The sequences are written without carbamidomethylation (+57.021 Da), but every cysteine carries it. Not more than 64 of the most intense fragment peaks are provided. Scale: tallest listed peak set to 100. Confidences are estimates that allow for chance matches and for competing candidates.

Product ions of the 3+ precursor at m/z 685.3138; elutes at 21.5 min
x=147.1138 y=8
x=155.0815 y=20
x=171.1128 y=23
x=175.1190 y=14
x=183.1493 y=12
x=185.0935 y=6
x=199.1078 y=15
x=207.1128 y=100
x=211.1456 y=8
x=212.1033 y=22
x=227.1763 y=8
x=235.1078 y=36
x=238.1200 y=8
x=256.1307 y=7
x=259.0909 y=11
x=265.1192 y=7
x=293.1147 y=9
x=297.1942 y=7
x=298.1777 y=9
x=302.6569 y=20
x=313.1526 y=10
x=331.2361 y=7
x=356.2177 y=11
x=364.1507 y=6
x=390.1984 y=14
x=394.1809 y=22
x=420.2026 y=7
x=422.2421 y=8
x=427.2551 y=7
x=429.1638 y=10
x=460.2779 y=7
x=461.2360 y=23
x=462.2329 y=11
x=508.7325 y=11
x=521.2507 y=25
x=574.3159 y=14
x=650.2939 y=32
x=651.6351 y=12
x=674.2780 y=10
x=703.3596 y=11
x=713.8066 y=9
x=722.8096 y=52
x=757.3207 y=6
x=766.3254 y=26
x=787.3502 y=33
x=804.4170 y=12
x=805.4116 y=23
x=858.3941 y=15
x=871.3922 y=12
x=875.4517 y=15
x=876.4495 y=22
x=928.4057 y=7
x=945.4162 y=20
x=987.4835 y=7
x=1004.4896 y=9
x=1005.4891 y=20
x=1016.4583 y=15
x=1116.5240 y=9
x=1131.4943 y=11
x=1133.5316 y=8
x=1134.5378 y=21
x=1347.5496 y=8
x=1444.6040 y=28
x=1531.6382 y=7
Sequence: TPGGPLSPSEDASAHETMNR [confident]
PTMs: none
Theoretical neutral mass: 2052.9171 Da
Share of listed intensity explained: 54%
Bond coverage: 16 of 19
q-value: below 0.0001
Source protein: Protein F37C4.5 (A0A068YA85)
Location: 343-362
Organism: Echinococcus multilocularis
Neutral mass: 2052.920 Da
Peak labels:
mz,ion
155.0815,internal-PG
171.1128,a2
175.1190,y1
183.1493,internal-PL-CO
185.0935,internal-SP
199.1078,b2
211.1456,internal-PL
212.1033,internal-PGG
238.1200,b3-H2O
256.1307,b3
298.1777,internal-PLS
313.1526,b4
394.1809,y6^2
420.2026,y3
422.2421,internal-PGGPL
429.1638,internal-PSED
508.7325,y9^2
521.2507,y4
650.2939,y5
651.6351,y19^3
674.2780,y12^2
713.8066,y13-H2O^2
722.8096,y13^2
757.3207,y14-H2O^2
766.3254,y14^2
787.3502,y6
858.3941,y7
871.3922,y16^2
928.4057,y18^2
945.4162,y8
1016.4583,y9
1131.4943,y10
1347.5496,y12
1444.6040,y13
1531.6382,y14
Another precursor seems to contribute: AYEEATEIANEK, 2+, precursor 684.32. Ions: y1 147.1138, b2 235.1078, b3 364.1507, y3 390.1984, y4 461.2360, y5 574.3159, y6 703.3596, y8 875.4517, y9 1004.4896, y10 1133.5316

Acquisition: Origin (species): Echinococcus multilocularis. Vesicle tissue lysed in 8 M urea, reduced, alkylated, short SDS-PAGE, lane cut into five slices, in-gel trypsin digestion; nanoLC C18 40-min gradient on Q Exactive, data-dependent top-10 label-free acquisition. Sample details: material: metacestode vesicle tissue; method: nanoLC C18, Q Exactive, data-dependent label-free. Proteins were subjected to digestion with trypsin. Fragmentation | HCD.